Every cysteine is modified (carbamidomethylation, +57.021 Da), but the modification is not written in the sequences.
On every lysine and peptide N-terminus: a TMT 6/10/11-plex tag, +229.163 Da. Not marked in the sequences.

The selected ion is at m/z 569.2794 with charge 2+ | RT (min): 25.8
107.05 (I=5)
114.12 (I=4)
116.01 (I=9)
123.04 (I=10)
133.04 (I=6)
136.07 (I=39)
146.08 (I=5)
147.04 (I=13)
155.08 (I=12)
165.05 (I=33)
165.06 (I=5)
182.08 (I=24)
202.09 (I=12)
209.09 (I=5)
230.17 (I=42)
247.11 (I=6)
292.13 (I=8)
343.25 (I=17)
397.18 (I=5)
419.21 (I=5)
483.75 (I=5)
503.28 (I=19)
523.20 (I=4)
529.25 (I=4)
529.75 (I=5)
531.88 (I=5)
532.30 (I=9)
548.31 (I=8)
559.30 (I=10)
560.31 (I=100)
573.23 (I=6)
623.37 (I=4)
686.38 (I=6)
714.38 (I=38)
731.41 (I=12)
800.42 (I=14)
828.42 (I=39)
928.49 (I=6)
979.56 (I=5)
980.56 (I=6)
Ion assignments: 182.08 is y1 +Y, 343.25 is b1 +I, 503.28 is b2 +C, 560.31 is b3 +G, 714.38 is b5 +PG, 828.42 is b6 +N, 292.13 is y2-H2O, 532.30 is a3, 686.38 is a5, 800.42 is a6, 155.08 is int(GP), 133.04 is imm(C(cam)), 136.07 is imm(Y), 230.17 is tag ion
Candidate: ICGPGNQY
Match confidence: confident
Mods: only the fixed ones
Elemental formula: C46[13C]4H77N12[15N]O15S
Theoretical neutral mass: 1136.5487 Da
Matched intensity: 65%
Backbone bonds with an ion: 6 of 7
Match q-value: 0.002
Protein match: histidinol dehydrogenase (HaLaN_04319, A0A699YQN4)
Measured neutral mass: 1136.544 Da
Residues the ladder does not order: P4-G5

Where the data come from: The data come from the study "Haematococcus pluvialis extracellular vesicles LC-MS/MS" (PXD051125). Proteins were cut into peptides with trypsin.